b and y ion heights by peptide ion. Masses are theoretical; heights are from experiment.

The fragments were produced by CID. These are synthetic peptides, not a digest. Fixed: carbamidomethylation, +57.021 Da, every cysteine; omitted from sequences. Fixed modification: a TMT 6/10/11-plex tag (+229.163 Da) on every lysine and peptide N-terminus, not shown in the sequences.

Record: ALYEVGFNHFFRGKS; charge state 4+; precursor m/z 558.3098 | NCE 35
301.207 2 b1
338.719 1 y4^2
369.880 4 y7^3
407.895 5 y8^3
412.253 5 y5^2
414.291 11 b2
456.917 5 y9^3
475.924 9 y10^3
485.787 14 y6^2
508.947 47 y11^3
520.329 2 y3
577.355 15 b3
611.338 28 y8^2
630.832 3 b9^2
676.430 2 y4
684.872 24 y9^2
704.367 9 b10^2
706.397 48 b4
713.383 100 y10^2
762.917 26 y11^2
805.466 7 b5
827.439 4 y12^2
862.487 9 b6
1123.599 1 b8

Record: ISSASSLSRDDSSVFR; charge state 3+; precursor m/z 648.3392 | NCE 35
322.187 3 y2
343.254 10 b1
421.256 3 y3
430.286 5 b2
491.241 3 y8^2
508.288 6 y4
517.318 8 b3
534.757 2 y9^2
559.822 12 b9^2
588.355 9 b4
591.299 4 y10^2
595.320 93 y5
617.335 45 b10^2
634.815 15 y11^2
674.849 100 b11^2
675.387 100 b5
678.331 3 y12^2
710.347 23 y6
713.850 3 y13^2
718.365 7 b12^2
757.366 9 y14^2
761.881 22 b13^2
762.419 42 b6
800.882 50 y15^2
811.415 64 b14^2
825.374 18 y7
875.504 12 b7
884.949 66 b15^2
962.536 3 b8
1426.692 1 y13

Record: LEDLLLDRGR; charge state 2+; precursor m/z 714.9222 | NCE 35
232.140 11 y2
343.254 8 b1
388.242 49 y3
421.764 2 y7^2
472.297 18 b2
479.277 2 y8^2
503.268 1 y4
543.799 3 y9^2
587.324 100 b3
599.356 3 b8^2
616.353 2 y5
627.866 39 b9^2
700.408 12 b4
729.437 1 y6
813.492 6 b5
842.521 44 y7
926.576 5 b6
957.548 7 y8
1041.603 75 b7
1086.590 2 y9
1197.704 2 b8
1254.725 7 b9

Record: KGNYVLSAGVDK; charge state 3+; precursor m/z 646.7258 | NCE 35
359.718 2 y5^2
376.276 62 y1
379.750 9 b3^2
461.282 39 b4^2
491.303 39 y2
510.816 86 b5^2
567.358 99 b6^2
590.371 18 y3
610.874 100 b7^2
674.903 60 b9^2
676.375 2 y11^2
718.430 27 y5
724.437 44 b10^2
758.492 1 b3
781.951 57 b11^2
805.462 40 y6
918.546 27 y7
921.556 4 b4
1017.614 4 y8
1020.624 6 b5
1133.708 3 b6
1180.677 1 y9
1220.740 2 b7

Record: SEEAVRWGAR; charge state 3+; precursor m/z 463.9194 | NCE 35
175.119 15 y1
246.156 1 y2
303.178 11 y3
317.202 3 b1
372.717 4 y6^2
408.235 100 y7^2
446.245 33 b2
451.251 28 b6^2
472.757 34 y8^2
489.257 38 y4
537.278 5 y9^2
544.290 3 b7^2
572.801 22 b8^2
575.287 49 b3
608.320 51 b9^2
645.358 2 y5
646.325 33 b4
744.426 1 y6
745.393 8 b5

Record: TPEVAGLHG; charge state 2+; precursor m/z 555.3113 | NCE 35
213.098 29 y2
326.182 3 y3
331.218 7 b1
383.204 6 y4
454.241 6 y5
517.795 77 b8^2
656.382 9 b4
682.352 5 y7
727.419 13 b5
779.405 10 y8
784.440 27 b6
897.524 100 b7